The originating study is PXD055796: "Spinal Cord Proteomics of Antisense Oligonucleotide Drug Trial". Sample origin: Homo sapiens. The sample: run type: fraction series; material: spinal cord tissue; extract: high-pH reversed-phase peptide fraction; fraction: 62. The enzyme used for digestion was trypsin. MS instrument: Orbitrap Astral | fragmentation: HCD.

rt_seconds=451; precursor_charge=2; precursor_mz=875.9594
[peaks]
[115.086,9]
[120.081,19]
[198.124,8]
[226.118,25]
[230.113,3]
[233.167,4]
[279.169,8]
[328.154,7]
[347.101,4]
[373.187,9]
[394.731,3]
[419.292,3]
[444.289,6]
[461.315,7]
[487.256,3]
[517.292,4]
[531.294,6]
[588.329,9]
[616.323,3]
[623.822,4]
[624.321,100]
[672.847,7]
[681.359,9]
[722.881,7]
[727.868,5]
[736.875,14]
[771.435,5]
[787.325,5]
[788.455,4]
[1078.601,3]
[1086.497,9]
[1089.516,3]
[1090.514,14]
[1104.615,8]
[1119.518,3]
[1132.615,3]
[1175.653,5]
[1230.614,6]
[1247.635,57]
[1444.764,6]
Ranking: {"[TMTpro]-RPTEIC[Carbamidomethyl]ADPQFI": 0.99}
Modified residues: a TMTpro tag on the N-terminus and carbamidomethylation on C6
Theoretical neutral mass: 1749.9044 Da
Intensity explained: 72%
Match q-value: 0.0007
Observed mass: 1749.904 Da
Stretches of unproven order: P2-E4, I5-C6, F11-I12
Assigned peaks:
624.32 → b8++
1247.64 → b8
226.12 → PQ internal
120.08 → imm F
736.88 → b10++
373.19 → PQF internal
198.12 → PQ-CO internal
279.17 → y2
1104.62 → a7
461.32 → b1
672.85 → b9++
531.29 → b6++
1230.61 → b8-NH3
727.87 → b10-H2O++
771.44 → b4-NH3
347.10 → C[Carbamidomethyl]AD internal
788.46 → b4
1132.62 → b7
487.26 → y4-NH3